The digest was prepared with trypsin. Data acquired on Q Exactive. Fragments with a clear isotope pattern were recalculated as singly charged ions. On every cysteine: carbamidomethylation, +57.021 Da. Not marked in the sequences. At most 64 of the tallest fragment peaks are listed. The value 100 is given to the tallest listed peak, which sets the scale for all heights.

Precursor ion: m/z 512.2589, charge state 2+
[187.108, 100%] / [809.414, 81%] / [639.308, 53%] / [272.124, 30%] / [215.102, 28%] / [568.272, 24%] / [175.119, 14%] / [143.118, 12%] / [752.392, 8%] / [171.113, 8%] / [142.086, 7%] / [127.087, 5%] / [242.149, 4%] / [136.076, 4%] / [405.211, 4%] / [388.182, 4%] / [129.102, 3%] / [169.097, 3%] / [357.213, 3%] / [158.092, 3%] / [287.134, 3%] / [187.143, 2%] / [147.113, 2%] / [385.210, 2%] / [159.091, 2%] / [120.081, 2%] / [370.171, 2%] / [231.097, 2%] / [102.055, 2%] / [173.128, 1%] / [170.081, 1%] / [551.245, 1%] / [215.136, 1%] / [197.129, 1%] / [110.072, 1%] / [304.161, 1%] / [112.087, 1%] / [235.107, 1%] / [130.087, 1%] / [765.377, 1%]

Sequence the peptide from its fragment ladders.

Converting the precursor at m/z 512.2589 (2+) to neutral mass gives 1022.503 Da.

The y-ion series, read from the C-terminus, with a start of 19.018 (water plus a proton):
y1 175.119: +156.101 = R
y2 304.161: +129.042 = E
y3 405.211: +101.050 = T
y4 568.272: +163.061 = Y
y5 639.308: +71.036 = A
y6 752.392: +113.084 = L/I
y7 809.414: +57.022 = G
From the last y ion up to MH+: 214.10 = possibly D + V (order not shown)

Starting from a proton (1.007), the b series reads from the N-terminus:
b2 215.102: +214.095 = possibly D + V (order not shown)
b3 272.124: +57.022 = G
b4 385.210: +113.086 = L/I

So far the sequence reads <214.095>GLAYTER, with masses in place of the unread parts. L stands for leucine or isoleucine, which have the same mass.

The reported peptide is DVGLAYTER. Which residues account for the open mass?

DV weighs 214.095, for the gap of 214.095.
Peptide mass: 1022.503 Da (calculated).

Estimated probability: 0.99
Peak assignments:
Imm-E 102.055
Imm-R-NH3 112.087
Imm-Y 136.076
GL-CO internal 143.118
y_1-NH3 158.092
GL internal 171.113
y_1 175.119
a_2 187.108
b_2 215.102
TE internal 231.097
AY internal 235.107
GLA internal 242.149
b_3 272.124
y_2-NH3 287.134
y_2 304.161
a_4 357.213
b_4 385.210
y_3-NH3 388.182
y_3 405.211
y_4-NH3 551.245
y_4 568.272
y_5 639.308
y_6 752.392
y_7 809.414